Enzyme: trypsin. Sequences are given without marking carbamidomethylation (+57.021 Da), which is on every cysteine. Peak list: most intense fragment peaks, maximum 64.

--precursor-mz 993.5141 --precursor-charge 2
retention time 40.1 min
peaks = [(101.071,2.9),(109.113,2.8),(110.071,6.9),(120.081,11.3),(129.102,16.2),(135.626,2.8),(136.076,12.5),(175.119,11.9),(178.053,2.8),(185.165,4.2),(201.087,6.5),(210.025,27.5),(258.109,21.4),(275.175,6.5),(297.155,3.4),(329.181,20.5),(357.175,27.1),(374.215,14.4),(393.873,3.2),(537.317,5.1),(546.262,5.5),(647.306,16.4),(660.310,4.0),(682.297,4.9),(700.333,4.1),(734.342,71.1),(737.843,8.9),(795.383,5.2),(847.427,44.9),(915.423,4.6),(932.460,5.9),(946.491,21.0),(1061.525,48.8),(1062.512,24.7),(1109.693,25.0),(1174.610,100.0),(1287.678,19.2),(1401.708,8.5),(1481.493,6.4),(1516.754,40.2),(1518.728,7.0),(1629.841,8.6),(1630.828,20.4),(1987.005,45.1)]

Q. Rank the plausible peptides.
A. AEGVIDNLLDVISTGDQAR, 0.99

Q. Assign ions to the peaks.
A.
imm. Q: 101.071
y1: 175.119
b2: 201.087
b3: 258.109
a4: 329.181
b4: 357.175
y3: 374.215
y5: 546.262
y6: 647.306
b7-NH3: 682.297
y7: 734.342
b8-NH3: 795.383
y8: 847.427
y9: 946.491
y10: 1061.525
y11: 1174.610
y12: 1287.678
y13: 1401.708
y14: 1516.754
y15: 1629.841

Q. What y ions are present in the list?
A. y1, y3, y5, y6, y7, y8, y9, y10, y11, y12, y13, y14 and y15.